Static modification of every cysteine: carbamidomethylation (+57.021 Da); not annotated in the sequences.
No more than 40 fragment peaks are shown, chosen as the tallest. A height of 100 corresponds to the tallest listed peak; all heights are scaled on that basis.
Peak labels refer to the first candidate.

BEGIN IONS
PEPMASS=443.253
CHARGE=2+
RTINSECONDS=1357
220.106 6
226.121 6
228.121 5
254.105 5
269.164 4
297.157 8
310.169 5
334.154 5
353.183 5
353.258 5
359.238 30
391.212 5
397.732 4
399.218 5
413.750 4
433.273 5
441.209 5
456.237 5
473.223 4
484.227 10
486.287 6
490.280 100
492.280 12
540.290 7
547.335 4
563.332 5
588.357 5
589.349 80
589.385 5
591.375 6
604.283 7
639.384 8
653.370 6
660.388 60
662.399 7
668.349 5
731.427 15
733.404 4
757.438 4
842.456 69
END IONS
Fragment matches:
* 589.349 = y5
* 660.388 = y6
* 731.427 = y7
* 226.121 = b3
* 297.157 = b4
Sequences that fit:
#1 GPAALEISK, probability 0.85
Monoisotopic mass: 884.4967 Da
Organism: Brucella abortus
Order not fixed by the main ion series: G1-P2, L5-K9

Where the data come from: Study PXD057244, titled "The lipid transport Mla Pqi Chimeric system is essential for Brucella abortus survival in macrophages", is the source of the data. The sample material stems from Brucella abortus. Protease used: trypsin. Spectrometer: timsTOF Pro.